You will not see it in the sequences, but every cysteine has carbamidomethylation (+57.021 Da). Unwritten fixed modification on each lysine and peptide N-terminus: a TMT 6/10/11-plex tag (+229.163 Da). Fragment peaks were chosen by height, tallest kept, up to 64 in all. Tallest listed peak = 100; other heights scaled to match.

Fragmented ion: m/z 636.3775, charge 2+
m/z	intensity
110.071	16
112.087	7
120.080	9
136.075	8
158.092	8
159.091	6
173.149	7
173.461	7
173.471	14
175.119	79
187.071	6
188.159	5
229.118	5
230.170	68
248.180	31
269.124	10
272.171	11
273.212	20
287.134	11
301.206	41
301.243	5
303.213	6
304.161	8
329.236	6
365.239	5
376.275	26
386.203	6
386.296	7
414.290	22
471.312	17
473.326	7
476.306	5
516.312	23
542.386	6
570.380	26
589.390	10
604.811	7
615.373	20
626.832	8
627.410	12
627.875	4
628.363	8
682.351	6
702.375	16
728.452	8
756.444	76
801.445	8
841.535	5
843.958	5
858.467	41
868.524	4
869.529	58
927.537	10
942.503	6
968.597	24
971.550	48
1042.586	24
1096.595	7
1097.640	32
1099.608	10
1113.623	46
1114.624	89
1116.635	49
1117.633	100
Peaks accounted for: 175.119 (y1 +R), 304.161 (y2 +E), 516.312 (y4 +LV), 702.375 (y6 +GE), 801.445 (y7 +V), 858.467 (y8 +G), 971.550 (y9 +L), 301.206 (b1 +A), 414.290 (b2 +L), 471.312 (b3 +G), 570.380 (b4 +V), 756.444 (b6 +GE), 869.529 (b7 +L), 968.597 (b8 +V), 1097.640 (b9 +E), 158.092 (y1-NH3), 287.134 (y2-NH3), 386.203 (y3-NH3), 273.212 (a1), 386.296 (a2), 542.386 (a4), 728.452 (a6), 841.535 (a7), 187.071 (internal GE), 229.118 (internal VE), 112.087 (immonium R-NH3), 230.170 (whole tag)
Best candidate: ALGVGELVER (prob. 0.99)
Modifications: only the fixed ones; Theoretical neutral mass: 1270.7448 Da; Precursor error: -3.4 ppm; Matched intensity: 53%; Bond coverage: 8 of 9; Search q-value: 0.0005; Protein match: N-acetyltransferase domain-containing protein (CTHT_0063490, G0SEE8); Observed mass: 1270.740 Da; Residues the ladder does not order: G5-E6

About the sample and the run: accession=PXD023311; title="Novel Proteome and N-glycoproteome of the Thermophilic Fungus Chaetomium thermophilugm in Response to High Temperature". The sample material stems from Thermochaetoides thermophila. Sample conditions: strain: CGMCC 3.17990; material: mycelium; medium: CCM medium; time: 3 days growth; temperature: 30, 50 and 55 °C mixed in one TMT set; fraction: 16. Digested with trypsin. Instrument: Q Exactive Plus; fragmentation: HCD.